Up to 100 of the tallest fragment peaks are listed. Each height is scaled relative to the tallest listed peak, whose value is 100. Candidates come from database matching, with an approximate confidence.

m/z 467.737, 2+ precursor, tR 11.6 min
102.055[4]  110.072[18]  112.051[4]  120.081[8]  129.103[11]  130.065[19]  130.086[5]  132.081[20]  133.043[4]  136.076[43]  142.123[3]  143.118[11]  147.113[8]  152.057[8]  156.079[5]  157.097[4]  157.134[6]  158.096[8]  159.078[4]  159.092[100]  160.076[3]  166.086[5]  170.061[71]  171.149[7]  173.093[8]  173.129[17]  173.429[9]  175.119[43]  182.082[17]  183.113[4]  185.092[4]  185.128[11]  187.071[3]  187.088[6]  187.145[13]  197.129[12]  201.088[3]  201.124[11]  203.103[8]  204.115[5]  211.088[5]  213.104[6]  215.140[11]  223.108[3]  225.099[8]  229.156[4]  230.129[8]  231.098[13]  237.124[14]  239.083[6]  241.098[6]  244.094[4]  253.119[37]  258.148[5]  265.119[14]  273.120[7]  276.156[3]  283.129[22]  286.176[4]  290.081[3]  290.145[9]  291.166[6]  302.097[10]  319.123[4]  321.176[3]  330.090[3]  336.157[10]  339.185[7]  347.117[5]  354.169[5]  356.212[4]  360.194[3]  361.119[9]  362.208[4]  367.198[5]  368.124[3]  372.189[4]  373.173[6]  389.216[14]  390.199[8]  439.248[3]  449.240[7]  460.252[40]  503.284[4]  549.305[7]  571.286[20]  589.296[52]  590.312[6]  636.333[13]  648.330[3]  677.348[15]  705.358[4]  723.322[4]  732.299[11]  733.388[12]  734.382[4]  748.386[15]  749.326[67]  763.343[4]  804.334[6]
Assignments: 147.11 (y1 +K); 276.16 (y2 +E); 390.20 (y3 +N); 503.28 (y4 +L); 590.31 (y5 +S); 677.35 (y6 +S); 748.39 (y7 +A); 129.10 (y1-18); 130.09 (y1-17); 258.15 (y2-18); 372.19 (y3-18); 373.17 (y3-17); 230.13 (a2); 102.06 (imm(E)); 159.09 (imm(W))
Peptide call: WASSLNEK
Confidence: 0.99
Molecular formula: C41H63N11O14
Calculated monoisotopic mass: 933.4556 Da
Cleavages seen: 7 of 7
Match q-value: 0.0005
Precursor neutral mass: 933.459 Da

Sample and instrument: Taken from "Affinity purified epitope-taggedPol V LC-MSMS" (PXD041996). The analysed material came from Arabidopsis thaliana. Anti-FLAG affinity purification of Pol V from T87 cells, anion exchange, filter-aided urea/IAA processing, trypsin digestion; C18 nanoLC 60 min gradient, Q Exactive data-dependent top 10 HCD. Sample details: strain: T87 cell line; material: cultured cells; genotype: stably expressing 3xFLAG-10xHis-NRPE1 and GFP; extract: anti-FLAG affinity purified Pol V complex; medium: JPL3 medium. The protein sample was treated with trypsin for digestion. MS2 spectra: HCD, acquired on Q Exactive.